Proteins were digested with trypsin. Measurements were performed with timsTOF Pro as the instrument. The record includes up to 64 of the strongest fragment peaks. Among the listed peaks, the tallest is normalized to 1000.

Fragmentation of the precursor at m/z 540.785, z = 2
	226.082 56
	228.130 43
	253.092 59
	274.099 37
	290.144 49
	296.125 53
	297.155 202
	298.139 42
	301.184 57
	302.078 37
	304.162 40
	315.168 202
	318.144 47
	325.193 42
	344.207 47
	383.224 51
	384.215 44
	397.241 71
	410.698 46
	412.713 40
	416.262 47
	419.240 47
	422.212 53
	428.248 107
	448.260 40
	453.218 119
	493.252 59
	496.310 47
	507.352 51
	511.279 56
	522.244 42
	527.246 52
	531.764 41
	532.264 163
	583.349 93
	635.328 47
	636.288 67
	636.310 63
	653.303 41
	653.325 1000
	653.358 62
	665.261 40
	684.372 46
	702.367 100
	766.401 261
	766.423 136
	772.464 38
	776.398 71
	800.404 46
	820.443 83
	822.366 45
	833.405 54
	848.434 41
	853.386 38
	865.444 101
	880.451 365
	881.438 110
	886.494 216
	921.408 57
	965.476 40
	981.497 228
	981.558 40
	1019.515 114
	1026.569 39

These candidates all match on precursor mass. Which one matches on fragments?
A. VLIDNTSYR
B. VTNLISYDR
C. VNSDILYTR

Answer B: VTNLISYDR.

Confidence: 0.99
Peak annotations: y2+ = 290.144; b3-H2O+ = 297.155; b3-NH3+ = 298.139; b3+ = 315.168; b4+ = 428.248; y3+ = 453.218; y5-NH3+ = 636.288; y5+ = 653.325; y6+ = 766.401; y7+ = 880.451; y8+ = 981.497